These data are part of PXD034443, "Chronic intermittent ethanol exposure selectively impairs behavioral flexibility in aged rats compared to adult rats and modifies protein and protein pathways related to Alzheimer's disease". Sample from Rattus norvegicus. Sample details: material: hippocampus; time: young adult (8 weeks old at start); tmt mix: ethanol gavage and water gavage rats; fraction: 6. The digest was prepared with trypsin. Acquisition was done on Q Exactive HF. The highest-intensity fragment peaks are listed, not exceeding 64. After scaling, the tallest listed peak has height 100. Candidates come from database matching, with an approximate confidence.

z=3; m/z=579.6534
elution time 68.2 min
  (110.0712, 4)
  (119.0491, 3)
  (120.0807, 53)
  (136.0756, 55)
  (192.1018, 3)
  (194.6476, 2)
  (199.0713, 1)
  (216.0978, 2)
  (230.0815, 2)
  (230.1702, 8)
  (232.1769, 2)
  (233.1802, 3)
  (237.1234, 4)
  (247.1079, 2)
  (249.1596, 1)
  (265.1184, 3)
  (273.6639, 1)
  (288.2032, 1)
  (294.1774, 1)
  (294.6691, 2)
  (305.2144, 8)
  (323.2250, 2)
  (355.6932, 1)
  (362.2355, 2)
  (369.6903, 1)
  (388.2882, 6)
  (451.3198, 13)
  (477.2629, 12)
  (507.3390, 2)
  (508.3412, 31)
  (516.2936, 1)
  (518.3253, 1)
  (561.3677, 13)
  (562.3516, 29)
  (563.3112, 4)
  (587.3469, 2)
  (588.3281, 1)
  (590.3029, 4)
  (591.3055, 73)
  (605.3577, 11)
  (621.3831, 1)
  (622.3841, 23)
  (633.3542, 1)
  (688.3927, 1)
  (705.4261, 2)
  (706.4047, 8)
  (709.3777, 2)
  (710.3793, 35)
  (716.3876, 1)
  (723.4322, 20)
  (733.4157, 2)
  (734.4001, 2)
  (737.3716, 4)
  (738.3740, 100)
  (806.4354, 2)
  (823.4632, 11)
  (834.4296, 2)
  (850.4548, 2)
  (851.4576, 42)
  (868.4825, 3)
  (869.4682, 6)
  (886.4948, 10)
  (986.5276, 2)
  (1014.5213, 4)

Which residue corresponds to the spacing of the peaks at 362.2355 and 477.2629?
gap=115.0274; residue=aspartate (D); residue mass=115.0269

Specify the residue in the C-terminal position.
Residue: lysine (K).

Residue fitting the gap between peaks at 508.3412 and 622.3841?
The difference is 114.0429, which corresponds to asparagine (N), residue mass 114.0429.

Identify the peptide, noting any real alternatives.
{"(+304.21)-GDNFLYTNGK(+304.21)": "very high, 99%"}

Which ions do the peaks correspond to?
120.08  immonium F
136.08  immonium Y
216.10  internal TN
237.12  internal YT-CO
247.11  internal YT-H2O
265.12  internal YT
305.21  intact tag
362.24  b1+
451.32  y1+
477.26  b2+
508.34  y2+
563.31  a3+
591.31  b3+
605.36  y3-NH3+
622.38  y3+
705.43  y4-H2O+
706.40  y4-NH3+
710.38  a4+
723.43  y4+
738.37  b4+
823.46  a5+
834.43  b5-NH3+
851.46  b5+
868.48  y5-H2O+
869.47  y5-NH3+
886.49  y5+
986.53  a6+
1014.52  b6+

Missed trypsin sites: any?
There are none.